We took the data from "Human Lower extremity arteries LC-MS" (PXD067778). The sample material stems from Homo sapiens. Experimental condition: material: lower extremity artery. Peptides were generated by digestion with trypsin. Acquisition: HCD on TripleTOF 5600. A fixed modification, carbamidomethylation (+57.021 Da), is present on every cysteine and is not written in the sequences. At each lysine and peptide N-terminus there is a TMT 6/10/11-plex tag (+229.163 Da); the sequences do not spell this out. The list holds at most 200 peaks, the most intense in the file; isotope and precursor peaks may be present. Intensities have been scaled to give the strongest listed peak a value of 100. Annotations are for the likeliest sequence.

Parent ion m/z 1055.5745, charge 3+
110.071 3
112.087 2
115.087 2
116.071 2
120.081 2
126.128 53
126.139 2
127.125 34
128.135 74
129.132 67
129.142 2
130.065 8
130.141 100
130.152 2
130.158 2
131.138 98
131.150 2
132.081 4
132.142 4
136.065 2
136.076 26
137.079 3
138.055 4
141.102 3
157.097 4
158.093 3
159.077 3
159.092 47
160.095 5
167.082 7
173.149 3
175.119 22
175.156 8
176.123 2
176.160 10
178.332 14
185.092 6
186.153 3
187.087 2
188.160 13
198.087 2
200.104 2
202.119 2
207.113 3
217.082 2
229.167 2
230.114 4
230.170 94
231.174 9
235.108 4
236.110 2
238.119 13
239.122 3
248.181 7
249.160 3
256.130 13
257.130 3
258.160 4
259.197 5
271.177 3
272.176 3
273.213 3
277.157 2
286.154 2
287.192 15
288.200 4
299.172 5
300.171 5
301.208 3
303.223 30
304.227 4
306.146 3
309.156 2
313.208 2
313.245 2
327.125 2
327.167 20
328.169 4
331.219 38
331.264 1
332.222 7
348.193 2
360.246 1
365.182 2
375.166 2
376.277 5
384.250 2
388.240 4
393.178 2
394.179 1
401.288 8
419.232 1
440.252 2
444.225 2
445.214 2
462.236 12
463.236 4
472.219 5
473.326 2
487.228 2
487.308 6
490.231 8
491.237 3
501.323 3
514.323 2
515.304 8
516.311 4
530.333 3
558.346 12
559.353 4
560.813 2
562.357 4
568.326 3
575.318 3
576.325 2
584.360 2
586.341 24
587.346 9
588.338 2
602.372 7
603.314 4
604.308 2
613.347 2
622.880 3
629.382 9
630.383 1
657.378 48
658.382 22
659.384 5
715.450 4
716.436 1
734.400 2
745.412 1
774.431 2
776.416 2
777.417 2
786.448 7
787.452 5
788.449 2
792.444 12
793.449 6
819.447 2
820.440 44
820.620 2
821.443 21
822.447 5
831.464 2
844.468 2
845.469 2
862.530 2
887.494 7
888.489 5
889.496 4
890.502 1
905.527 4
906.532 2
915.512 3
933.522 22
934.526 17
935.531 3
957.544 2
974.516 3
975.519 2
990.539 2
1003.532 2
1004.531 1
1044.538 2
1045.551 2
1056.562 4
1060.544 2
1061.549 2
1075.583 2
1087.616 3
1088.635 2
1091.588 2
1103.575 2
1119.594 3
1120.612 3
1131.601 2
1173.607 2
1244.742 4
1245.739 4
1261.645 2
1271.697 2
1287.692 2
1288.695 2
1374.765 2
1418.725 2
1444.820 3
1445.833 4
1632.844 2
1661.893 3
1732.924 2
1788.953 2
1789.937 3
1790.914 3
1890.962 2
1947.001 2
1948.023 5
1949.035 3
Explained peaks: 112.09 immonium R-NH3, 126.13 tag reporter, 127.13 tag reporter, 128.14 tag reporter, 129.13 tag reporter, 129.14 tag reporter, 130.14 tag reporter, 131.14 tag reporter, 131.15 tag reporter, 132.14 tag reporter isotope, 136.08 immonium Y, 137.08 immonium Y isotope, 157.10 VG internal, 158.09 y1-NH3, 159.08 SA internal, 159.09 immonium W, 160.10 immonium W isotope, 167.08 PS-H2O internal, 175.12 y1, 176.12 y1 isotope, 185.09 PS internal, 200.10 AQ internal, 207.11 AY-CO internal, 217.08 SE internal, 230.11 SAA internal, 230.17 intact tag, 231.17 intact tag isotope, 235.11 AY internal, 238.12 PSA-H2O internal, 239.12 PSA-H2O internal isotope, 249.16 YL-CO internal, 256.13 PSA internal, 258.16 WV-CO internal, 271.18 y2-NH3, 272.18 LW-CO internal, 277.16 YL internal, 286.15 WV internal, 288.20 y2, 300.17 LW internal, 303.22 a1, 304.23 a1 isotope, 306.15 AAY internal, 327.17 PSAA internal, 328.17 PSAA internal isotope, 331.22 b1, 332.22 b1 isotope, 348.19 AYL internal, 393.18 SAAY internal, 401.29 y3, 419.23 AAYL internal, 444.23 WVGT internal, 463.24 YLW internal, 487.31 a3, 490.23 PSAAY internal, 491.24 PSAAY internal isotope, 515.30 b3, 516.31 b3 isotope, 530.33 y4, 558.35 a4, 559.35 a4 isotope, 568.33 b4-H2O, 586.34 b4, 587.35 b4 isotope, 603.31 PSAAYL internal, 622.88 y9++, 629.38 a5, 630.38 a5 isotope, 657.38 b5, 658.38 b5 isotope, 659.38 b5 2nd isotope, 786.45 y7, 787.45 y7 isotope, 788.45 y7 2nd isotope, 792.44 a6, 793.45 a6 isotope, 820.44 b6, 821.44 b6 isotope, 822.45 b6 2nd isotope, 887.49 y8, 888.49 y8 isotope, 889.50 y8 2nd isotope, 890.50 y8 3rd isotope, 905.53 a7, 906.53 a7 isotope, 915.51 b7-H2O, 933.52 b7, 934.53 b7 isotope, 935.53 b7 2nd isotope, 1119.59 b8, 1244.74 y9, 1245.74 y9 isotope, 1444.82 y11, 1445.83 y11 isotope, 1788.95 y15
Proposed sequence: TPSAAYLWVGTGASEAEKTGAQELLR [99%]
Modifications: only the fixed ones
Calculated monoisotopic mass: 3163.6919 Da
Explained intensity: 79%
From protein: Gelsolin (GSN, P06396)
Protein's organism: Homo sapiens
Measured neutral mass: 3163.702 Da
Order not fixed by the main ion series: P2-S3, V9-T11, G12-E15, A16-E17, G20-Q22